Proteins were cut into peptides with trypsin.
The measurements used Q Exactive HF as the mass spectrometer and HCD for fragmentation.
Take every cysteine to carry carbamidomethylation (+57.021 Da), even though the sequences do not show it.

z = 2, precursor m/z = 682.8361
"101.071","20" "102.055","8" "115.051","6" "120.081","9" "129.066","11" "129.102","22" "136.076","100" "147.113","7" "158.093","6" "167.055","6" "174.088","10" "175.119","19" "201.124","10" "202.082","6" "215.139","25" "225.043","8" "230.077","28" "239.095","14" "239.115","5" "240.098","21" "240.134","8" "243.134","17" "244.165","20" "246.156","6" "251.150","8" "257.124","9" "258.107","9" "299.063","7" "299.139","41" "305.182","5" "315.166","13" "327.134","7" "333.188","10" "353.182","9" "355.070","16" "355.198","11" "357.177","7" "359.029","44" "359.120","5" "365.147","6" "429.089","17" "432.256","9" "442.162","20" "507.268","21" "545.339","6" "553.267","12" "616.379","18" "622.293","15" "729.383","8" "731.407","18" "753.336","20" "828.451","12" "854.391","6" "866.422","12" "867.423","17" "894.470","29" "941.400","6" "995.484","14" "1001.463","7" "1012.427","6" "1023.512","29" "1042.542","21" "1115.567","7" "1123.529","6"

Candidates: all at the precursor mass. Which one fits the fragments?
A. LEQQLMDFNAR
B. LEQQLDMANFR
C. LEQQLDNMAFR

Option A, LEQQLMDFNAR.

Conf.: 99%
Ion assignments: a2 215.14; y4 507.27; immonium Q 101.07; y6 753.34; y1 175.12; b2 243.13; y5 622.29; y7 866.42; b3-H2O 353.18; immonium F 120.08; immonium E 102.06; y2 246.16; y1-NH3 158.09
Probably mixed in: GGDIEYDALVSAR, charge 2, m/z 683.34; its peaks: b2 115.05; b3 230.08; y3 333.19; y4 432.26; y5 545.34; y6 616.38; y7 731.41; y8 894.47; y9 1023.51